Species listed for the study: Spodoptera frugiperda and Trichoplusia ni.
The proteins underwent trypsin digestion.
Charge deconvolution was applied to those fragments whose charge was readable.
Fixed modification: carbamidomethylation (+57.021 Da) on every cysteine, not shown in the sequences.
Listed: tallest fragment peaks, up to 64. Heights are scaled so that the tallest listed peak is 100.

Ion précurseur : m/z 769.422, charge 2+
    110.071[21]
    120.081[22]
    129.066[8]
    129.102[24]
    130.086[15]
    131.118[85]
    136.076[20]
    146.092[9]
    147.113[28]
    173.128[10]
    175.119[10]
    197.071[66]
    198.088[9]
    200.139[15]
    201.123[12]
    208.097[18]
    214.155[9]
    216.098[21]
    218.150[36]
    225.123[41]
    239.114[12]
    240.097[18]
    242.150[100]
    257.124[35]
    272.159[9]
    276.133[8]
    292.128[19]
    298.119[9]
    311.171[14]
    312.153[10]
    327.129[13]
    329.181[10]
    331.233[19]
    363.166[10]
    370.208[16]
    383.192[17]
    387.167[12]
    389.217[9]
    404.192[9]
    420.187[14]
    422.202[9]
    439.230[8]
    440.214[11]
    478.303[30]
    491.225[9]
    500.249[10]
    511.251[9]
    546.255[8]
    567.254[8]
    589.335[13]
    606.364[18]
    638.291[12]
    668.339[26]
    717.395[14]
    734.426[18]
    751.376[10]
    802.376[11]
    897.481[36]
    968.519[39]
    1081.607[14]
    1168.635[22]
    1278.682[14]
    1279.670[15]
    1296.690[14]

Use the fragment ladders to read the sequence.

The precursor at m/z 769.422 with charge 2+ has a neutral mass of 1536.829 Da.

Reading from the C-terminal end, the y series starts at water plus a proton (19.018):
y1 147.113: +128.095 = K
y2 218.150: +71.037 = A
y3 331.233: +113.083 = L/I
y4 478.303: +147.070 = F
y5 606.364: +128.061 = Q
y7 897.481: +291.117 = possibly Q + Y
y8 968.519: +71.038 = A
y9 1081.607: +113.088 = L/I
y10 1168.635: +87.028 = S
y11 1296.690: +128.055 = Q
Between the last y ion and the whole peptide (MH+): 241.15 = possibly L/I + Q

b series, N-terminal end first, starting from the mass of a proton (1.007):
b2 242.150: +241.143 = possibly L/I + Q
b3 370.208: +128.058 = Q

Together the steps give [241.143]QSLA[291.117]QFLAK, with each open stretch written as its mass. Each L may be isoleucine.

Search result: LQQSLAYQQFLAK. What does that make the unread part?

LQ weighs 241.143, for the gap of 241.143.
YQ weighs 291.122, for the gap of 291.117.
The peptide's calculated mass is 1536.830 Da.

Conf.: very high
Explained peaks: y1 at 147.113 | y2 at 218.150 | y3 at 331.233 | y4 at 478.303 | y5 at 606.364 | y7 at 897.481 | y8 at 968.519 | y9 at 1081.607 | y10 at 1168.635 | y11 at 1296.690 | b2 at 242.150 | b3 at 370.208 | y1-H2O at 129.102 | y1-NH3 at 130.086 | y2-H2O at 200.139 | y2-NH3 at 201.123 | y5-NH3 at 589.335 | y6-NH3 at 717.395 | y11-H2O at 1278.682 | y11-NH3 at 1279.670 | b2-NH3 at 225.123 | b4-H2O at 439.230 | b4-NH3 at 440.214 | a2 at 214.155 | QS-H2O internal at 198.088 | QS internal at 216.098 | QQ internal at 257.124 | SLA internal at 272.159 | QF internal at 276.133 | YQ internal at 292.128 | QSL-H2O internal at 311.171 | QSL internal at 329.181 | AYQ internal at 363.166 | QFL internal at 389.217 | QQF internal at 404.192 | YQQ internal at 420.187 | AYQQ internal at 491.225 | YQQF internal at 567.254 | immonium F at 120.081 | immonium Y at 136.076